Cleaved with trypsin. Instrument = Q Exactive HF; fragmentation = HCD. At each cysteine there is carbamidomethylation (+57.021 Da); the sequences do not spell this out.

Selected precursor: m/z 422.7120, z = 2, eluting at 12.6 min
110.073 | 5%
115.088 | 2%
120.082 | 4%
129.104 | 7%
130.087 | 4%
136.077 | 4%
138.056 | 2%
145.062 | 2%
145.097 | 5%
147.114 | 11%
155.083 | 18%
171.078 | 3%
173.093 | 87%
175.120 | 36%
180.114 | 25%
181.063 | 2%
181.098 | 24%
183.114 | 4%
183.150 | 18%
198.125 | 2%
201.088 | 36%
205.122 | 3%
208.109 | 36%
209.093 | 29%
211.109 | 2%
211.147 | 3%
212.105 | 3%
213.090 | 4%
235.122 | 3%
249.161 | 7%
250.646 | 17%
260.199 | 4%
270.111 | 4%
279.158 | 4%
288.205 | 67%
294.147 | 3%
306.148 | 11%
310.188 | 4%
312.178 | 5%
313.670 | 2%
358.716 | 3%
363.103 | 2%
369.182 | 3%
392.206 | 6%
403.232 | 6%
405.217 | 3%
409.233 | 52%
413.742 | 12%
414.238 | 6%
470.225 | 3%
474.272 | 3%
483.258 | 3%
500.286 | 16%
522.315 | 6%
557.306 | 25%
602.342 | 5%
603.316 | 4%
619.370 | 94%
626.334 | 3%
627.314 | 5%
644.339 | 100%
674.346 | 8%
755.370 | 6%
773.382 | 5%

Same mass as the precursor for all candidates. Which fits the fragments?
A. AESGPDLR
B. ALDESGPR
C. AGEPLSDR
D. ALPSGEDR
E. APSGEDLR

Choice A, AESGPDLR. The number of matched b and y ions is 10 for A, 2 for B, 2 for C, 2 for D and 4 for E.

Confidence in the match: almost certain
Fragment annotation: internal SG at 145.062; internal GP at 155.083; a2 at 173.093; y1 at 175.120; b2 at 201.088; internal PD at 213.090; y4++ at 250.646; b3-H2O at 270.111; y5++ at 279.158; y2 at 288.205; y6-H2O++ at 313.670; y3 at 403.232; y4-NH3 at 483.258; y4 at 500.286; y5 at 557.306; y6-H2O at 626.334; y6-NH3 at 627.314; y6 at 644.339; y7-H2O at 755.370; y7 at 773.382